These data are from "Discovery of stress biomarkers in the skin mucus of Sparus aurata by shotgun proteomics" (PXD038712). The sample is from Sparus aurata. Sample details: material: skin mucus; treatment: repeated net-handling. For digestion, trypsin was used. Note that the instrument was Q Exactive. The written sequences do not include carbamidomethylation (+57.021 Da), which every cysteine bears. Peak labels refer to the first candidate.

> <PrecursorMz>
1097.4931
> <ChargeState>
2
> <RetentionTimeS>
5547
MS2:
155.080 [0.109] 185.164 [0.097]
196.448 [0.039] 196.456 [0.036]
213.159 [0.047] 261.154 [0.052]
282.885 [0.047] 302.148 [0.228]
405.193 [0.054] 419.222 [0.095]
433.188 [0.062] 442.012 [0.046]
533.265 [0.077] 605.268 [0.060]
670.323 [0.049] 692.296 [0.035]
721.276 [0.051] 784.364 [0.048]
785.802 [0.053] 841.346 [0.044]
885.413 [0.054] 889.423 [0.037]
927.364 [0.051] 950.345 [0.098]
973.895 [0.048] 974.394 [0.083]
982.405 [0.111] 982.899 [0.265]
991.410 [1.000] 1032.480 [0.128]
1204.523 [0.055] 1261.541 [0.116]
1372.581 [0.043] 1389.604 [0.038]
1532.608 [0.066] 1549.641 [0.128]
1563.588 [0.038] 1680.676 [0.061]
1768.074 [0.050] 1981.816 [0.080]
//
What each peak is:
155.080 int(PG)
185.164 a_2
213.159 b_2
261.154 y_3
302.148 int(PGF)
419.222 y_5
433.188 int(PGFM)
533.265 y_6
670.323 y_7
721.276 int(PGFMCQ)
784.364 y_8
885.413 y_9
982.405 y_19-H2O++
982.899 y_19-NH3++
991.410 y_19++
1032.480 y_10
1204.523 y_12
1261.541 y_13
1372.581 y_14-NH3
1389.604 y_14
1532.608 y_15-NH3
1549.641 y_15
1680.676 y_16
1981.816 y_19
Peptide: VIPGFMCQGGDFTNHNGTGGK
How sure: 99%
Not ruled out: none
Calculated mass: 2192.9732 Da
Mass error: -0.7 ppm
Intensity explained: 79%
Backbone bonds with an ion: 13 of 20
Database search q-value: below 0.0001
Taxon: Sparus aurata